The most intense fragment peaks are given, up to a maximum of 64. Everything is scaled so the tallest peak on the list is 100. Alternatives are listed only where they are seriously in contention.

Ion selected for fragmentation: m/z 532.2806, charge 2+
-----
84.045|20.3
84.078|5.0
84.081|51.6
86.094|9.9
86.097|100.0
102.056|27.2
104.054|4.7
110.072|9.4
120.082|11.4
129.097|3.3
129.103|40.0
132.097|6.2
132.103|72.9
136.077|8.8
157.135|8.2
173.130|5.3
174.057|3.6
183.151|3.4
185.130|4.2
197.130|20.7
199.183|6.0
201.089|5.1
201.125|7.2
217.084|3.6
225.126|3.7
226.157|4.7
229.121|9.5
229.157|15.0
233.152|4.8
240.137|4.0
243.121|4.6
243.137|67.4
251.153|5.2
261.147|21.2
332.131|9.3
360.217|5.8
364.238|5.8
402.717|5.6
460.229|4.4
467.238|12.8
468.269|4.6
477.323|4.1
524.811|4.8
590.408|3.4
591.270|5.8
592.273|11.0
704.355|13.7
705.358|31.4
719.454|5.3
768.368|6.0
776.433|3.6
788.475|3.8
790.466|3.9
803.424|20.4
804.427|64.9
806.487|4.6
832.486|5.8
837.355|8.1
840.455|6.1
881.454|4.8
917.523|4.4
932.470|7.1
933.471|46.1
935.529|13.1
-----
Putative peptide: KMAEMLVEL
Estimated probability: 99%
PTMs: none
Mass error: +1.2 ppm
Share of listed intensity explained: 58%
Bond coverage: 6 of 8
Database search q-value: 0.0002
Neutral mass: 1062.547 Da
Order taken from the database: K1-M2, A3-E4
Ions assigned: 86.097 is Imm-L/I, 132.103 is y1, 243.137 is y2-H2O, 804.427 is y7, 84.081 is Imm-K-NH3, 102.056 is Imm-E, 261.147 is y2, 803.424 is b7, 84.045 is Imm-E-H2O, 704.355 is b6, 229.121 is VE internal, 332.131 is MAE internal, 201.125 is VE-CO internal, 932.470 is b8, 360.217 is y3, 591.270 is b5, 201.089 is AE internal, 104.054 is Imm-M, 243.121 is b2-NH3, 460.229 is b4

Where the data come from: The biological material was derived from Homo sapiens. Sample conditions: run type: fraction series; strain: SK-N-MC expressing HLA-A*02:01; material: cells; health: Ewing sarcoma; treatment: interferon gamma; dose: 100 IU/mL; time: 24 h; extract: HLA class I peptides (bb7.2 immunoprecipitation); fraction: 9. The workflow contained no protease digestion step. Tandem mass spectra were obtained on Orbitrap Fusion by means of HCD fragmentation.